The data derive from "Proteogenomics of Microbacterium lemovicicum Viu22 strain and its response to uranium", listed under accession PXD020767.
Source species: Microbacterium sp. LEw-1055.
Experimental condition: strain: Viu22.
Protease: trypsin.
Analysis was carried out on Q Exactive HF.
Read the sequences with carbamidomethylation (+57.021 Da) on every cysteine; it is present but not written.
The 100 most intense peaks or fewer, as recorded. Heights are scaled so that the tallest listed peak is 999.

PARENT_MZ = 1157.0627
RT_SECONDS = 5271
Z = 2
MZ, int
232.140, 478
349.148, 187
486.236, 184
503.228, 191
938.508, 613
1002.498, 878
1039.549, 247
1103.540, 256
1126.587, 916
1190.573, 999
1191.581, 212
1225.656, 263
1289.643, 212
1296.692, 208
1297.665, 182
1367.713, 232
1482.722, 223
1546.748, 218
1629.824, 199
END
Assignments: y(2) at 232.140 | y(9) at 1002.498 | y(10) at 1103.540 | y(11) at 1190.573 | y(12) at 1289.643 | y(15) at 1546.748 | y(10)-CH4SO at 1039.549 | y(14)-CH4SO at 1367.713 | y(16)-CH4SO at 1629.824 | int AGGY at 349.148 | y(11) isotope at 1191.581
Candidate: VAGGYTAFDAAVSTPELM[Oxidation]GQVGR
Estimated confidence: high
Other possibilities: nothing close
Modifications: oxidation on M18; Monoisotopic mass: 2312.1107 Da; Precursor error: +0.1 ppm; Intensity explained: 60%; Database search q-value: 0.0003; Measured neutral mass: 2312.111 Da